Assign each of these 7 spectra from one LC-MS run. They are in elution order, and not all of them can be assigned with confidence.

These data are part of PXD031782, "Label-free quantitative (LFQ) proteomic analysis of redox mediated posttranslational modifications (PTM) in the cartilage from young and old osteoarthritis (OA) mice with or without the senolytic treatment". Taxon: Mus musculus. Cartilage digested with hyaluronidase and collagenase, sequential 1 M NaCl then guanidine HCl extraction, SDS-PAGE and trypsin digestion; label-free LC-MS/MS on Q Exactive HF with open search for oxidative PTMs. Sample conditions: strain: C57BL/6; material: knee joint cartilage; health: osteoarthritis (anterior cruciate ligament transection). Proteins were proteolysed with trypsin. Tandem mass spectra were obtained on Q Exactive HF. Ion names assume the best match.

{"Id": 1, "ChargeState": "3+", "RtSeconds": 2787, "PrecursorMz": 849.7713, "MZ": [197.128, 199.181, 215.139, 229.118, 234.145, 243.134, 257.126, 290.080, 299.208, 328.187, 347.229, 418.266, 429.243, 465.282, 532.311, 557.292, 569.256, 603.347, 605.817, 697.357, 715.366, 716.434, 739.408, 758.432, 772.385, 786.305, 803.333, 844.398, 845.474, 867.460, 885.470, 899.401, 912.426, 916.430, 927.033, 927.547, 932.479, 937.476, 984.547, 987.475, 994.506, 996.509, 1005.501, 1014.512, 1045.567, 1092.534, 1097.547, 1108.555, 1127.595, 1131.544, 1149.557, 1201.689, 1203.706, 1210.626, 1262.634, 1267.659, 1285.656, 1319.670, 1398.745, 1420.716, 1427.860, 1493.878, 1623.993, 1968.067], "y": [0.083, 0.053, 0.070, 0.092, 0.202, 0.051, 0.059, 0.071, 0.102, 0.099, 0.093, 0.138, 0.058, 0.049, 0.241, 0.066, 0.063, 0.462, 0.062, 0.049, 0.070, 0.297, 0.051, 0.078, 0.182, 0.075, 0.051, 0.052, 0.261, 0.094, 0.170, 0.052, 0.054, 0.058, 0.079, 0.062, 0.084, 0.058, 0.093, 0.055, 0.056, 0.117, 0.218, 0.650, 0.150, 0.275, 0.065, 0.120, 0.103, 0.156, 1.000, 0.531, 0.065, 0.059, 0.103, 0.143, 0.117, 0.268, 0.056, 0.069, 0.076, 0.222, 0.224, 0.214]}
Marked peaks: 197.128: LT-H2O internal, 215.139: LT internal, 234.145: y2, 243.134: IE internal, 257.126: ANA internal, 290.080: C(+57.02)E internal, 299.208: b2, 347.229: y3, 418.266: y4, 532.311: y5, 557.292: b4, 603.347: y6, 605.817: b11-H2O++, 697.357: b6-H2O, 715.366: b6, 716.434: y7, 772.385: b7, 845.474: y8, 867.460: b8-H2O, 885.470: b8, 916.430: b17++, 996.509: b9-H2O, 1005.501: y9, 1014.512: b9, 1092.534: y10, 1127.595: b10, 1131.544: y11-H2O, 1149.557: y11, 1210.626: b11-H2O, 1262.634: y12, 1267.659: b12-H2O, 1285.656: b12, 1319.670: y13, 1398.745: b13, 1420.716: y14
Candidate sequences:
1) (+57.02)-IKEEGTGIELTGIGSC(+57.02)EIANALSK: 0.70

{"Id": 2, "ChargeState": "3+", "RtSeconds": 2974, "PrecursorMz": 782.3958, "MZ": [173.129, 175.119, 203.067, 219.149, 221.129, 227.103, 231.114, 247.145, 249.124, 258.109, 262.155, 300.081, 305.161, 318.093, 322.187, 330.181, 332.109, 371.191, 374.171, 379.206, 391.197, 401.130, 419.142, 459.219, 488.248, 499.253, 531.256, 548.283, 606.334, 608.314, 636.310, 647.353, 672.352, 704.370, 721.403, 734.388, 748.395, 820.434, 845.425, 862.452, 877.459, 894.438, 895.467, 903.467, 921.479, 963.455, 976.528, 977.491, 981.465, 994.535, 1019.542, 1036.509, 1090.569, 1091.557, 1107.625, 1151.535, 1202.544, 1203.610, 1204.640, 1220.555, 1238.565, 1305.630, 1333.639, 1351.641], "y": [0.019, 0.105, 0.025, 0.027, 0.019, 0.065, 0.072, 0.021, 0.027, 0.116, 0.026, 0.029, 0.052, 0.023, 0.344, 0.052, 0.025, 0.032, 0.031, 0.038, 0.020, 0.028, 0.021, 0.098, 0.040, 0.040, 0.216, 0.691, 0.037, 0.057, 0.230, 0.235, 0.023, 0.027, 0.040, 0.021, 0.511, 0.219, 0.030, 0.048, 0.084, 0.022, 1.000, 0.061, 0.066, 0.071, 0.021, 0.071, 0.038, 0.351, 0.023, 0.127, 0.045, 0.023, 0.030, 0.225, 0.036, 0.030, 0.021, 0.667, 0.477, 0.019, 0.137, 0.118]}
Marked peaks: 175.119: y1, 203.067: DS internal, 219.149: VF-CO internal, 221.129: FT-CO internal, 227.103: PE internal, 231.114: FT-H2O internal, 247.145: VF internal, 249.124: FT internal, 258.109: b2, 300.081: DDS-H2O internal, 305.161: y2-NH3, 318.093: DDS internal, 322.187: y2, 332.109: TDD internal, 371.191: b3, 374.171: PEF internal, 379.206: LQH internal, 419.142: TDDS internal, 499.253: b4, 531.256: y4-NH3, 548.283: y4, 608.314: a5, 636.310: b5, 647.353: y5, 748.395: y6, 820.434: b7, 877.459: y7-H2O, 895.467: y7, 903.467: b8-H2O, 921.479: b8, 976.528: y8-H2O, 994.535: y8, 1036.509: b9, 1107.625: y9, 1151.535: b10, 1220.555: b11-H2O, 1238.565: b11, 1333.639: b12-H2O, 1351.641: b12
Candidate sequences:
1) (+57.02)-AELQHIATDDSLVFTVPEFR: 0.55
2) AE(+57.02)LQHIATDDSLVFTVPEFR: 0.10

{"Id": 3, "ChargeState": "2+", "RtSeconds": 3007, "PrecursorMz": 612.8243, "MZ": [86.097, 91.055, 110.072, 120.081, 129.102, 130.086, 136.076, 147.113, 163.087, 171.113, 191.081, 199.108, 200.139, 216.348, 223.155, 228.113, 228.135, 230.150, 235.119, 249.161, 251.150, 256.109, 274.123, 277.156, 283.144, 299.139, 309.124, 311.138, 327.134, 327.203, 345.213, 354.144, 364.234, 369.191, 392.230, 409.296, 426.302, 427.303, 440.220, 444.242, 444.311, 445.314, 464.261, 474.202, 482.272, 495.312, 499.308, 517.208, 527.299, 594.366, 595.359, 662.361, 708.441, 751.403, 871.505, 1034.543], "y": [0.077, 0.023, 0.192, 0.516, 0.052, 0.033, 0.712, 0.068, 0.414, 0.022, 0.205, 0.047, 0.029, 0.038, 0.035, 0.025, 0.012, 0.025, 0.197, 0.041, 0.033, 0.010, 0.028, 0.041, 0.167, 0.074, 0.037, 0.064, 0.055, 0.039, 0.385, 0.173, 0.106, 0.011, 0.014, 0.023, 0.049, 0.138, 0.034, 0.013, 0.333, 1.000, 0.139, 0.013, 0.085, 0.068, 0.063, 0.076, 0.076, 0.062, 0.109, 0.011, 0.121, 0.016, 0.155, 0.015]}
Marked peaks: 86.097: Imm-L/I, 110.072: Imm-H, 120.081: Imm-F, 129.102: y1-H2O, 130.086: y1-NH3, 136.076: Imm-Y, 147.113: y1, 163.087: a1, 171.113: PT-CO internal, 191.081: b1, 199.108: PT internal, 223.155: IH-CO internal, 230.150: y2-H2O, 235.119: HP internal, 249.161: YL-CO internal, 251.150: IH internal, 277.156: YL internal, 299.139: YY-CO internal, 327.134: YY internal, 327.203: y3-H2O, 345.213: y3, 354.144: b2, 364.234: LIH internal, 440.220: YYL internal, 464.261: y4-H2O, 482.272: y4, 517.208: b3, 527.299: YLIH internal, 595.359: y5, 708.441: y6, 871.505: y7
Candidate sequences:
1) (+43.01)-FYYLIHPTK: 0.85
Formula: C61H85N13O14
Intensity explained: 66%
Protein: Hyaluronan and proteoglycan link protein 1 (Hapln1, Q9QUP5)
Protein positions: 263-271

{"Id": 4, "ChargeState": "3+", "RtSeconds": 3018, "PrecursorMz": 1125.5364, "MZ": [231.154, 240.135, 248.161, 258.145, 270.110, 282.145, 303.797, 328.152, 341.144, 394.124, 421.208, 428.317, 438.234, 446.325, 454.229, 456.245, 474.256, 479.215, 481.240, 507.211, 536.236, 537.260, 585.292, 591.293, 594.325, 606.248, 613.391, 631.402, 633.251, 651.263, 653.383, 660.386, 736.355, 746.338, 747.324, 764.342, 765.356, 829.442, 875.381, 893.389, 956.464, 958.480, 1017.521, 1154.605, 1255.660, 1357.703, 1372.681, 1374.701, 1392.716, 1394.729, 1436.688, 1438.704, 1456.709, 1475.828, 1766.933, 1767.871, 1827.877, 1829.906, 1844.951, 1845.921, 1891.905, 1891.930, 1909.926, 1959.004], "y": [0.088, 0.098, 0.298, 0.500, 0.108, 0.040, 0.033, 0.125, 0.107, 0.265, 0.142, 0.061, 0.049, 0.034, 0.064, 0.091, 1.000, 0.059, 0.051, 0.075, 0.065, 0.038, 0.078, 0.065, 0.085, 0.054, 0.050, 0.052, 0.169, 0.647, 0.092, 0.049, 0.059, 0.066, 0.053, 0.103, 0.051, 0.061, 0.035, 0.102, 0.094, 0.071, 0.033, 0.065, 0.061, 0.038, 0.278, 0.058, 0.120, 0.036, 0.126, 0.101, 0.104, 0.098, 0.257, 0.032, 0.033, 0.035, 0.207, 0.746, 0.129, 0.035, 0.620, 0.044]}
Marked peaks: 240.135: b2-H2O, 248.161: y2, 258.145: b2, 270.110: PGD internal, 328.152: PET internal, 341.144: PGDA internal, 394.124: YDD internal, 421.208: b3, 454.229: PGDAI internal, 456.245: y4-H2O, 474.256: y4, 507.211: LYDD internal, 536.236: b4, 585.292: y5-NH3, 591.293: PGDAIH internal, 633.251: b5-H2O, 651.263: b5, 736.355: a6, 746.338: b6-H2O, 764.342: b6, 829.442: y7, 875.381: b7-H2O, 893.389: b7, 958.480: y8, 1154.605: y10-CH4SO, 1255.660: y11-CH4SO, 1392.716: y12-CH4SO, 1438.704: y12-H2O, 1456.709: y12, 1891.930: y17-H2O, 1909.926: y17
Candidate sequences:
1) (+57.02)-SLYDDIEAGETTLPGDAIHTM(+15.99)IENLQPETK: 0.40

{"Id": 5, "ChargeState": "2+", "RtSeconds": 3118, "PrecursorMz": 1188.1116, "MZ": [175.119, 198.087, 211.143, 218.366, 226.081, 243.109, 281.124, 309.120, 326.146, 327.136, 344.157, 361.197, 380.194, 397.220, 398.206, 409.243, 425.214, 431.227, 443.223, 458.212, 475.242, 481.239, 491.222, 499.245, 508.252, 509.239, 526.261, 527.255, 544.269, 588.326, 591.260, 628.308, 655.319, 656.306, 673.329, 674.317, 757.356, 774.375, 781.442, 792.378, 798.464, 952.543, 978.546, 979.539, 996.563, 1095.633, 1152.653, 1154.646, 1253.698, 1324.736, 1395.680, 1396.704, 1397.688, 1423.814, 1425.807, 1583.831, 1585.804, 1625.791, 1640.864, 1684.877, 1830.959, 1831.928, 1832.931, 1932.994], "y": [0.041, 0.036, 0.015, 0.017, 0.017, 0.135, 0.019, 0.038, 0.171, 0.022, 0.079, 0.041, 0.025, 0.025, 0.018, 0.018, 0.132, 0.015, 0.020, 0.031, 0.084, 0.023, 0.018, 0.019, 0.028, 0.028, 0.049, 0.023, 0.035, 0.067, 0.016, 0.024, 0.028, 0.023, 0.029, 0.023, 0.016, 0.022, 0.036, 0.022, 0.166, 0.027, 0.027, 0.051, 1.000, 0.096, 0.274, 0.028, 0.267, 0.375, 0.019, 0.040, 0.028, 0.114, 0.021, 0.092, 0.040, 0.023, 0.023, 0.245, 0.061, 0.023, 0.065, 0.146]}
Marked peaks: 175.119: y1, 211.143: PI internal, 226.081: b2-NH3, 243.109: b2, 326.146: b3-H2O, 327.136: b3-NH3, 344.157: b3, 361.197: y2, 409.243: PTPI internal, 425.214: b4-H2O, 443.223: b4, 458.212: y3-NH3, 475.242: y3, 526.261: b5-H2O, 527.255: b5-NH3, 544.269: b5, 588.326: y4, 673.329: b6-H2O, 674.317: b6-NH3, 774.375: b7-H2O, 781.442: y6-NH3, 792.378: b7, 798.464: y6, 978.546: y8-H2O, 979.539: y8-NH3, 996.563: y8, 1095.633: y9, 1152.653: y10, 1253.698: y11, 1324.736: y12, 1423.814: y13, 1583.831: y14, 1684.877: y15, 1831.928: y16, 1932.994: y17
Candidate sequences:
1) (+57.02)-GQTVTFTC(+57.02)VATGVPTPIINWR: 0.60

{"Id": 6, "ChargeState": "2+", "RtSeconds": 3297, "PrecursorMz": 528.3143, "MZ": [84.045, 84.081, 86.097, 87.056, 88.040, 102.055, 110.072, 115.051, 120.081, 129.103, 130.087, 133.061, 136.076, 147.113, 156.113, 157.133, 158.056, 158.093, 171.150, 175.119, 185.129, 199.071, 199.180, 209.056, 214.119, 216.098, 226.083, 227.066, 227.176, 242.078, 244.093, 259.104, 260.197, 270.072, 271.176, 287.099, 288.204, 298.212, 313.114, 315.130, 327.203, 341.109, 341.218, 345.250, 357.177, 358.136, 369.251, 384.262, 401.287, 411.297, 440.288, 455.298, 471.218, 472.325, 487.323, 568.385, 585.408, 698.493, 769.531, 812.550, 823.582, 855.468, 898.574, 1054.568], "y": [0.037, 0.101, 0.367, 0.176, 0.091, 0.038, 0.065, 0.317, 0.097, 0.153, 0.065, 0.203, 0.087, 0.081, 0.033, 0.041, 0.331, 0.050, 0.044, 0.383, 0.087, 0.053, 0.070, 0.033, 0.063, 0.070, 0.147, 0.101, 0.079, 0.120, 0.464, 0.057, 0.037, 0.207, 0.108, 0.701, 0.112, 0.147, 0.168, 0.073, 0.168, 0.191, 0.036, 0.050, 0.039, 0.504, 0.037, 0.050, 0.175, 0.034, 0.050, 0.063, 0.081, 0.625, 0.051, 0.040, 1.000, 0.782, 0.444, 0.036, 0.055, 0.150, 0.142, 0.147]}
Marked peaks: 84.045: Imm-E-H2O, 86.097: Imm-L/I, 87.056: Imm-N, 102.055: Imm-E, 157.133: AL-CO internal, 158.056: b1, 158.093: y1-NH3, 175.119: y1, 185.129: AL internal, 199.180: LI-CO internal, 227.176: LI internal, 259.104: a2, 270.072: b2-NH3, 271.176: y2-NH3, 287.099: b2, 288.204: y2, 298.212: ALI internal, 341.109: b3-NH3, 358.136: b3, 369.251: ALIA internal, 384.262: y3-NH3, 401.287: y3, 411.297: LIAL internal, 455.298: y4-NH3, 471.218: b4, 472.325: y4, 568.385: y5-NH3, 585.408: y5, 698.493: y6, 769.531: y7, 898.574: y8
Candidate sequences:
1) (+43.01)-NEALIALLR: 0.90
Formula: C46H82N14O14
Intensity explained: 67%
Protein: Plastin-2 (Lcp1, Q61233)
Protein positions: 245-253

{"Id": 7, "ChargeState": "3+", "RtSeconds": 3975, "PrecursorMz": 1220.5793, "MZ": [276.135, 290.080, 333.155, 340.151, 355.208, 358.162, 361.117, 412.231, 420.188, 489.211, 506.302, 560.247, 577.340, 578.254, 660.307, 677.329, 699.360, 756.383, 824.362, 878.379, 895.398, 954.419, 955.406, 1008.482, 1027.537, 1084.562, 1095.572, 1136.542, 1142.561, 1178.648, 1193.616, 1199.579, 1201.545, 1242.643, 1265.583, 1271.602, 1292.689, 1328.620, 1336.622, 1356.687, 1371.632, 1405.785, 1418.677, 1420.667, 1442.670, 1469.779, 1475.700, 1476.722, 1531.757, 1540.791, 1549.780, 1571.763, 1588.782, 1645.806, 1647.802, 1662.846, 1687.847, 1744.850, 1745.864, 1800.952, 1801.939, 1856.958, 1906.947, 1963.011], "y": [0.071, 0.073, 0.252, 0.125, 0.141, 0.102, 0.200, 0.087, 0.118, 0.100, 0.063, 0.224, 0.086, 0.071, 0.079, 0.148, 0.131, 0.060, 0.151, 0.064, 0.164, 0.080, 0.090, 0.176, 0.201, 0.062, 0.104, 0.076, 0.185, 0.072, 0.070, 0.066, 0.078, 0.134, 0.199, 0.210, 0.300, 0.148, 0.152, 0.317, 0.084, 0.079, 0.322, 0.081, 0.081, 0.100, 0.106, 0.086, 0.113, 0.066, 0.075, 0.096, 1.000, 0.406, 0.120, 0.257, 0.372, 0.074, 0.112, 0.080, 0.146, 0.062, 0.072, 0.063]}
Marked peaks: 290.080: C(+57.02)E internal, 333.155: b2, 355.208: y3, 361.117: EAC(+57.02) internal, 420.188: b3, 489.211: b4-H2O, 560.247: b5-H2O, 578.254: b5, 677.329: b6, 699.360: y6, 824.362: b7, 878.379: b8-NH3, 895.398: b8, 1008.482: b9, 1027.537: y9, 1136.542: b10, 1142.561: y10, 1265.583: b11, 1271.602: y11, 1336.622: b12, 1418.677: y12, 1531.757: y13, 1571.763: y14-NH3, 1588.782: y14, 1687.847: y15
Candidate sequences:
1) (+57.02)-FQSSAVM(+15.99)ALQEAC(+57.02)EAYLVGLFEDTNLC(+57.02)AIHAK: 0.75